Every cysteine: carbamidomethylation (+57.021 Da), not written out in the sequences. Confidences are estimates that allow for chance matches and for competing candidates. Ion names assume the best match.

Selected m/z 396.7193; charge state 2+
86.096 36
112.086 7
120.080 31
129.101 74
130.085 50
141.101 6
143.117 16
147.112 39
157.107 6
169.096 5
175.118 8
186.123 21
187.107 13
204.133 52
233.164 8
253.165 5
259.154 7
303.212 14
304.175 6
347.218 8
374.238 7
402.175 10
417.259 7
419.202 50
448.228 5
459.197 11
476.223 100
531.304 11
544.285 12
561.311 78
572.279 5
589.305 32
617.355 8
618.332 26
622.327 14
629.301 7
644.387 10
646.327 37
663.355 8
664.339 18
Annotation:
147.112 y1 +K
204.133 y2 +G
374.238 y4 +GL
304.175 b2 +RF
419.202 b3 +D
476.223 b4 +G
589.305 b5 +L
646.327 b6 +G
129.101 y1-H2O
130.085 y1-NH3
186.123 y2-H2O
187.107 y2-NH3
402.175 b3-NH3
459.197 b4-NH3
572.279 b5-NH3
629.301 b6-NH3
448.228 a4
561.311 a5
618.332 a6
86.096 imm(L/I)
112.086 imm(R-NH3)
120.080 imm(F)
Matches:
1) RFDGLGK: 99%
Explained intensity: 81%
Cleavages seen: 5 of 6
Precursor neutral mass: 791.424 Da
Order not shown by the fragments: R1-F2

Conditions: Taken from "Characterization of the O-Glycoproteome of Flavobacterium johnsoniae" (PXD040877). Sample species: Flavobacterium johnsoniae UW101. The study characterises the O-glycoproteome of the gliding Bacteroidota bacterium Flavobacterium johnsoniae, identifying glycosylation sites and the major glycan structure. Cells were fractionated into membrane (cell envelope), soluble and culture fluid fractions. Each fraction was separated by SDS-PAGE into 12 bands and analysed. Sample details: strain: UW101; material: soluble fraction; extract: SDS-PAGE gel bands, trypsin digest. Cleaved with trypsin. Instrument for these spectra: Orbitrap Fusion Lumos.